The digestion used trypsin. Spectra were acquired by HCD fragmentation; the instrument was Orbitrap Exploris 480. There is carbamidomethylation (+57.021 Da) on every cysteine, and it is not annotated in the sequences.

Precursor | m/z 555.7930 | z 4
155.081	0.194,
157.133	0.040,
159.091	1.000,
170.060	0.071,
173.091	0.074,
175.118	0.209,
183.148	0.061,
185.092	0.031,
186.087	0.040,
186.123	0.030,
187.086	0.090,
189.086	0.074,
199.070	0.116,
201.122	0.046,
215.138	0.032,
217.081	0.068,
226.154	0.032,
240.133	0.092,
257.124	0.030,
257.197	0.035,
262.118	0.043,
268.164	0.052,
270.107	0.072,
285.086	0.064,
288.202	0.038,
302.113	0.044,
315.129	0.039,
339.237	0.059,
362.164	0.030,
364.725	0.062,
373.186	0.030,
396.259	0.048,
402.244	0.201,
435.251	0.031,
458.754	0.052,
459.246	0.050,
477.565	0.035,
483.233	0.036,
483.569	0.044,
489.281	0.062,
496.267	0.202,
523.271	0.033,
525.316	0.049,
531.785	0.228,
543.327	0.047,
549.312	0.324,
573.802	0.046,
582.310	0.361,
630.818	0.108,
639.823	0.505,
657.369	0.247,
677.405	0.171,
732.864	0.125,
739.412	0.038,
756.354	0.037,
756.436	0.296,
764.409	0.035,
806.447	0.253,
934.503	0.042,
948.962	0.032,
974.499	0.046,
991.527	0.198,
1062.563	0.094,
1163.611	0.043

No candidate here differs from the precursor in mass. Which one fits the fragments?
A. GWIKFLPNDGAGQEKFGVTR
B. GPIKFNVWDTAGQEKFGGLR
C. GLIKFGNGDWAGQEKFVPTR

The answer is B.

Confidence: 99%
Peak identities: y1 175.118, y2 288.202, y4 402.244, y5 549.312, y6 677.405, y7 806.447, y8 934.503, y9 991.527, y9++ 496.267, y10 1062.563, y10++ 531.785, y11 1163.611, y11++ 582.310, y12++ 639.823, y13++ 732.864, b2 155.081, b3 268.164, b4 396.259, b5 543.327, b6 657.369, b7 756.436, y8-H2O++ 458.754, y8-NH3++ 459.246, y9-NH3 974.499, y10-NH3++ 523.271, y11-NH3++ 573.802, y12-H2O++ 630.818, b5-H2O 525.316, b7-NH3 739.412, int(TA) 173.091, int(GQ) 186.087, int(DT-CO) 189.086, int(DT-H2O) 199.070, int(DT) 217.081, int(AGQ) 257.124, int(FN) 262.118, int(WD) 302.113, int(GQE) 315.129, int(PIK) 339.237, int(KFNV) 489.281, Imm-W 159.091